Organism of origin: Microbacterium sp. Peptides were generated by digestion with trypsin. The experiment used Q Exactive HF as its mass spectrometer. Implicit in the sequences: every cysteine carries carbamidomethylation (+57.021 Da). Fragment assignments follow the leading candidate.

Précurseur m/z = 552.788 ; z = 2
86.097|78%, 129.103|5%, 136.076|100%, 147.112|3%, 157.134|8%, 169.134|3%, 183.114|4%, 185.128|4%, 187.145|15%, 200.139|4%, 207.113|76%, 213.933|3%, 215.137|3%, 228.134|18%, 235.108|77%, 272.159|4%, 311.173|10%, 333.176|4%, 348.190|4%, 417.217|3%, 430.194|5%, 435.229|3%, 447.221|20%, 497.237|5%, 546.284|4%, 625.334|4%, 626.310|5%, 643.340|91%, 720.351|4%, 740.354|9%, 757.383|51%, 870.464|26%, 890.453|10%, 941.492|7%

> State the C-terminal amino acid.
K = lysine.

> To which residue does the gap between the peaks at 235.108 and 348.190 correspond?
The gap amounts to 113.082; the matching residue is leucine or isoleucine (L/I) at residue mass 113.084.

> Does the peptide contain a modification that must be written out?
No modifications to list.

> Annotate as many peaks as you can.
y1 at 147.112 | y3 at 333.176 | y4 at 447.221 | y5 at 546.284 | y6 at 643.340 | y7 at 757.383 | y8 at 870.464 | y9 at 941.492 | b2 at 235.108 | b3 at 348.190 | y1-H2O at 129.103 | y4-NH3 at 430.194 | y6-H2O at 625.334 | y6-NH3 at 626.310 | y7-NH3 at 740.354 | a2 at 207.113 | int AI-CO at 157.134 | int AI at 185.128 | int IN-CO at 200.139 | int IN at 228.134 | int NPV at 311.173 | int PVNGE at 497.237 | imm(L/I) at 86.097 | imm(Y) at 136.076

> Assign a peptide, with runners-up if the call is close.
YAINPVNGEK
Conf.: 99%